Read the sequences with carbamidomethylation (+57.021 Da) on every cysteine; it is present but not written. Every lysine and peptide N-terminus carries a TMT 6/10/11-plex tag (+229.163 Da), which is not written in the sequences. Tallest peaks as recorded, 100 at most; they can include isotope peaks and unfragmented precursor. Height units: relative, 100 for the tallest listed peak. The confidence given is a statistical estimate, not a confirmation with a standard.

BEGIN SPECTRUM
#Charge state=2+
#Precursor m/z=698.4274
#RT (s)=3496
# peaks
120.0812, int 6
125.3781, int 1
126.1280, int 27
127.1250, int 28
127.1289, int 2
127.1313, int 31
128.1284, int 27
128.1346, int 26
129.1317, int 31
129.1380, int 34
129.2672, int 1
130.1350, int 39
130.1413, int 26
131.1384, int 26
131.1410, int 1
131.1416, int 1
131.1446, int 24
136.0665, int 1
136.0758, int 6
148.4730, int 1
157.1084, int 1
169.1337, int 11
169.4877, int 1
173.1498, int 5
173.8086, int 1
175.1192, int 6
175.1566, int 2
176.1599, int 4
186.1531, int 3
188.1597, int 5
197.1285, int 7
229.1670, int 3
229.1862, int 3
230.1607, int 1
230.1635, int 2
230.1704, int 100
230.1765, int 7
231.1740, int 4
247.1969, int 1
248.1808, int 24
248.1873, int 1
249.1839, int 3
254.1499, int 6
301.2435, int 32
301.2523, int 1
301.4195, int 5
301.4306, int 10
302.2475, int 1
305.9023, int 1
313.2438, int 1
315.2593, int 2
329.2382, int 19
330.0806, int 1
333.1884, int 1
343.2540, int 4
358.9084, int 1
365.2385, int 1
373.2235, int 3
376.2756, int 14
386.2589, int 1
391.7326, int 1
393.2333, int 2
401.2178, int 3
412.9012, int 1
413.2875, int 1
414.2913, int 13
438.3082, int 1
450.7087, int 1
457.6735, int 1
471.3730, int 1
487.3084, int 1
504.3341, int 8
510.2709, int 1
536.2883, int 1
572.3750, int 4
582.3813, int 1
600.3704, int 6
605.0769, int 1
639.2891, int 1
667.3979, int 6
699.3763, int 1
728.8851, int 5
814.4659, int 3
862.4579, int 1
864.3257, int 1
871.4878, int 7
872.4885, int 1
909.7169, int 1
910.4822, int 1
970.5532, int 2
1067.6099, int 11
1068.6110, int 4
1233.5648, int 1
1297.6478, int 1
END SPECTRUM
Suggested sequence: VPVGFYQK
P(correct): 99%
Modified residues: only the fixed ones
Monoisotopic mass: 1394.8328 Da
Intensity explained: 76%
Cleavages seen: 7 of 7
From protein: Phosphorylase b kinase regulatory subunit alpha, liver isoform (Phka2, Q8BWJ3)
Protein positions: 1080-1087
Species: Mus musculus
Residues whose order the peaks leave open: none
Fragment matches: tag ion = 230.17, reporter ion = 130.14, reporter ion = 129.14, a1 = 301.24, reporter ion = 129.13, reporter ion = 127.13, reporter ion = 127.13, reporter ion = 126.13, reporter ion = 128.13, reporter ion = 128.13, reporter ion = 130.14, reporter ion = 131.14, reporter ion = 131.14, b1 = 329.24, y1 = 376.28, y7 = 1067.61, y2 = 504.33, y5 = 871.49, y3 = 667.40, imm. F = 120.08, internal PVG = 254.15, imm. Y = 136.08, tag ion 13C = 231.17, y7 13C = 1068.61, y4 = 814.47, internal PVGF = 401.22, y6 = 970.55, reporter ion = 127.13, reporter ion = 131.14, b4 = 582.38, y2-NH3 = 487.31, y5 13C = 872.49, reporter ion = 131.14

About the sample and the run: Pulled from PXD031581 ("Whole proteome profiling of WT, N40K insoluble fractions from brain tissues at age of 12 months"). The sample was taken from Mus musculus. The protein sample was treated with trypsin for digestion. Data were collected with HCD fragmentation on Q Exactive HF.